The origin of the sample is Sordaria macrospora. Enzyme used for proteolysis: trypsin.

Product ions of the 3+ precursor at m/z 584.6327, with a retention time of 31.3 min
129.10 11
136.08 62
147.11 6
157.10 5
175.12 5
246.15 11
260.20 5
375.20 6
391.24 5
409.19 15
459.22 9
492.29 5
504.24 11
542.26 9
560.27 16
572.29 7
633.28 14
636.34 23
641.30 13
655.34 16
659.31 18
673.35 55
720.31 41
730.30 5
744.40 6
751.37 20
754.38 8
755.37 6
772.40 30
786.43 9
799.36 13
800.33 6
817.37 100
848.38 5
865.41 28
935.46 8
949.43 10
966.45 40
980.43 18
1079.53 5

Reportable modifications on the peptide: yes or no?
No modification to report.

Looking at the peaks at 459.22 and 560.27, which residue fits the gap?
The spacing of 101.05 matches threonine (T), whose residue mass is 101.05.

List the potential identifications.
SGKGETIITNDGSTMLK [0.99]

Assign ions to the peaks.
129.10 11 y1-H2O
136.08 62 n/a
147.11 6 y1
157.10 5 n/a
175.12 5 n/a
246.15 11 n/a
260.20 5 y2
375.20 6 n/a
391.24 5 y3
409.19 15 n/a
459.22 9 b5
492.29 5 y4
504.24 11 n/a
542.26 9 b6-H2O
560.27 16 b6
572.29 7 n/a
633.28 14 n/a
636.34 23 y6
641.30 13 n/a
655.34 16 b7-H2O
659.31 18 n/a
673.35 55 b7
720.31 41 n/a
730.30 5 n/a
744.40 6 n/a
751.37 20 y7
754.38 8 n/a
755.37 6 n/a
772.40 30 n/a
786.43 9 b8
799.36 13 n/a
800.33 6 n/a
817.37 100 n/a
848.38 5 y8-NH3
865.41 28 y8
935.46 8 n/a
949.43 10 y9-NH3
966.45 40 y9
980.43 18 n/a
1079.53 5 y10
Probable co-eluting peptide: KEWQSIYPSEEEAR (3+), giving y1 175.12, y2 246.15, y3 375.20, y4 504.24, y5 633.28, b5 659.31, y6 720.31, b6 772.40, y7 817.37, b7 935.46, y8 980.43